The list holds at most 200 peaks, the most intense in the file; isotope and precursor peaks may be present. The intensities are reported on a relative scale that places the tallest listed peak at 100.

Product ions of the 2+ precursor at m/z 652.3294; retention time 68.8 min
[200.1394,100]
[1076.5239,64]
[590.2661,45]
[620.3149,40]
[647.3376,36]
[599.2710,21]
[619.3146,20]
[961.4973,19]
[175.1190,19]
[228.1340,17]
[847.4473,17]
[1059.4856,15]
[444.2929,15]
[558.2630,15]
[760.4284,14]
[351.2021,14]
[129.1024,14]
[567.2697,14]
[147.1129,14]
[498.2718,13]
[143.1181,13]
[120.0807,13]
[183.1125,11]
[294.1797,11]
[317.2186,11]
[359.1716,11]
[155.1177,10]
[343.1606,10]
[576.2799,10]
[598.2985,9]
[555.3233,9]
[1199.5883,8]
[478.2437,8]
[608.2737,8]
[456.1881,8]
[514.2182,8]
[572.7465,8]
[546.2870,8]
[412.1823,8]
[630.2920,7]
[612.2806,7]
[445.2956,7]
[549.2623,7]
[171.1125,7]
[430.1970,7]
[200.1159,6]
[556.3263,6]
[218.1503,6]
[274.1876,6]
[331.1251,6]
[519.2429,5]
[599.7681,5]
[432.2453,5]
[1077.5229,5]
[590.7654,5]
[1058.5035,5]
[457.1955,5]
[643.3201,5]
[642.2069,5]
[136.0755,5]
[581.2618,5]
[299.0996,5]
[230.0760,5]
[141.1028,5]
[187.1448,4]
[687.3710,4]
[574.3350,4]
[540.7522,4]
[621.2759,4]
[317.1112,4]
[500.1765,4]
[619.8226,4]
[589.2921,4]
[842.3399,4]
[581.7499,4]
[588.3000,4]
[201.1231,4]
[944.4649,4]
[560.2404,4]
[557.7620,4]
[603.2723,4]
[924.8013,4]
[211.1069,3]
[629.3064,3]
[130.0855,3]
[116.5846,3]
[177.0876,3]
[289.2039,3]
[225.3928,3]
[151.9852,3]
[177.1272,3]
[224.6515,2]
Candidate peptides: {"NIDNSITNDVAK": 0.99}
Modifications: none; Calculated mass: 1302.6416 Da; Precursor mass error: +2.1 ppm; Cleavages seen: 10 of 11; Source protein: Peroxisomal long-chain fatty acid import protein 2 (PXA1, P41909); Position in protein: 313-324; Residues whose order the peaks leave open: N1-I2
Assignments: 147.1129 = y1 | 218.1503 = y2 | 317.2186 = y3 | 432.2453 = y4 | 546.2870 = y5 | 647.3376 = y6 | 760.4284 = y7 | 847.4473 = y8 | 961.4973 = y9 | 1076.5239 = y10 | 228.1340 = b2 | 343.1606 = b3 | 129.1024 = y1-H2O | 130.0855 = y1-NH3 | 201.1231 = y2-NH3 | 944.4649 = y9-NH3 | 1058.5035 = y10-H2O | 1059.4856 = y10-NH3 | 211.1069 = b2-NH3 | 200.1394 = a2 | 643.3201 = p-H2O²⁺ | 299.0996 = int. DNS-H2O | 317.1112 = int. DNS | 331.1251 = int. TND | 430.1970 = int. IDNS | 1077.5229 = y10 iso1

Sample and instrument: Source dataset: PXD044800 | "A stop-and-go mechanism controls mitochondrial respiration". The sample was prepared from Saccharomyces cerevisiae. Recorded for this sample: material: mitochondria. For digestion, trypsin was used. Instrument for these spectra: Orbitrap Exploris 480.